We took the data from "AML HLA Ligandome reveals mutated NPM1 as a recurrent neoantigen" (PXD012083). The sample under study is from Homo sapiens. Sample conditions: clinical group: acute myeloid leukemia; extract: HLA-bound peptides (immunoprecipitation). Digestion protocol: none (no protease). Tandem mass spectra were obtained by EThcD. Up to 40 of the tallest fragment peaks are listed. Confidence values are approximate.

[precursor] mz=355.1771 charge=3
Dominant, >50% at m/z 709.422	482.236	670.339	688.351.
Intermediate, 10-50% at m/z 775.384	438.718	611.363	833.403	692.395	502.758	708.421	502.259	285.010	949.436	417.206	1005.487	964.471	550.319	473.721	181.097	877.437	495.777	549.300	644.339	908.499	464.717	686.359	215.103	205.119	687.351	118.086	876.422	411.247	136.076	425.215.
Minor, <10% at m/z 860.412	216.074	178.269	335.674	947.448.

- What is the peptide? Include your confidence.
  VDYHRSTSV
Match probability: 99%

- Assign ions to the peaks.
  y1 at 118.086 | immonium Y at 136.076 | y2 at 205.119 | b2 at 215.103 | z6²⁺ at 335.674 | z7²⁺ at 417.206 | y7²⁺ at 425.215 | c7²⁺ at 438.718 | b8-H2O²⁺ at 464.717 | b8²⁺ at 473.721 | c8²⁺ at 482.236 | y5 at 549.300 | z6 at 670.339 | y6 at 686.359 | c5 at 688.351 | c6 at 775.384 | z7 at 833.403 | c7 at 876.422 | z8+H at 949.436

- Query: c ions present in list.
  c5, c6, c7 and c8.

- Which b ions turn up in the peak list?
  b2 and b8.

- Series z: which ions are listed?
  z6 and z7.